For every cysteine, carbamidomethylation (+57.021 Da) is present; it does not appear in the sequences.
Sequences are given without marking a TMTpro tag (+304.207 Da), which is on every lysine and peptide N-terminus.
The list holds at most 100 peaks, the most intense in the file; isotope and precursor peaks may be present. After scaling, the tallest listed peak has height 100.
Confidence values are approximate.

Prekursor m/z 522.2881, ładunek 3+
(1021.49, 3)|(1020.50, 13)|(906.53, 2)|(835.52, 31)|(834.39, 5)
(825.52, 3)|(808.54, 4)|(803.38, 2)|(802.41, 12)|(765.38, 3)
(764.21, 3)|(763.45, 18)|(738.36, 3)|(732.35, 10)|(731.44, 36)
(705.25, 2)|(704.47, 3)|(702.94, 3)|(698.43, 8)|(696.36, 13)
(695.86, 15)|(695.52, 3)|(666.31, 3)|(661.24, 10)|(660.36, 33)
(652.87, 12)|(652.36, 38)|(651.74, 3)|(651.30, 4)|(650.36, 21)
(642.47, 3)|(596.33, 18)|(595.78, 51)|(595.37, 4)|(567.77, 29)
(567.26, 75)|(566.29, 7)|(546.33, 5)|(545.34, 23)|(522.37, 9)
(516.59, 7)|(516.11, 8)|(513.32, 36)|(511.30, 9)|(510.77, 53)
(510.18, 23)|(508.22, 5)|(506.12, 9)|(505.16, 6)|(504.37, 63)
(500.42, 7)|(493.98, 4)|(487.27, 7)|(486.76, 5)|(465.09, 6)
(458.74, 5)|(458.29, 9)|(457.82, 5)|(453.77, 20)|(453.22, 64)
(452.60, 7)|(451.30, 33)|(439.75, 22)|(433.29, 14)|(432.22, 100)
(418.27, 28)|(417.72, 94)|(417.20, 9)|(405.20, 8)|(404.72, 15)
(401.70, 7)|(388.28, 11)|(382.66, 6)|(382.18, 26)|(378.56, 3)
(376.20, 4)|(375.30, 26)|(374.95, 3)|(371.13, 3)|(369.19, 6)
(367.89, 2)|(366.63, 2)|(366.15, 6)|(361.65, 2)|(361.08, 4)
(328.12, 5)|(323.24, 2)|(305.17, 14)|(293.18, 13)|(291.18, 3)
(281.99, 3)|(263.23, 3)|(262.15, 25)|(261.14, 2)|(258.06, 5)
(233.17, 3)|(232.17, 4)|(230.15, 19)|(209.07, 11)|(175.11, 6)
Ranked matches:
#1 ESELAADLGLSR: confident
Mass error: -0.3 ppm; Explained intensity: 54%; Bond coverage: 10 of 11; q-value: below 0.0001; Source protein: Transcriptional regulator, GntR family (KY5_1491, A0A291Q481); Protein positions: 29-40; Organism: Streptomyces formicae; Residues whose order the peaks leave open: S2-E3
Interpreted peaks: 432.22: y4; 417.72: b5 2+; 567.26: b8 2+; 453.22: b6 2+; 510.77: b7 2+; 595.78: b9 2+; 652.36: b10 2+; 731.44: y7; 660.36: y6; 375.30: y3; 262.15: y2; 545.34: y5; 650.36: b3; 763.45: b4; 695.86: b11 2+; 433.29: y4 isotope; 1020.50: b7; 802.41: y8; 732.35: y7 isotope; 661.24: y6 isotope; 458.29: y9 2+; 566.29: y11 2+; 401.70: y8 2+; 175.11: y1; 834.39: b5; 546.33: y5 isotope; 651.30: b3 isotope; 376.20: y3 isotope; 1021.49: b7 isotope; 803.38: y8 isotope

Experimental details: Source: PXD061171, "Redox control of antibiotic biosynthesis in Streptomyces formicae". The sample was prepared from Streptomyces formicae. Conditions of this sample: material: whole-cell biomass; medium: SFM agar; time: 5 days growth. Digestion enzyme: trypsin. Precursors were fragmented using CID; instrument: Orbitrap Eclipse. Low-resolution MS/MS; allow 0.5 m/z on fragment masses.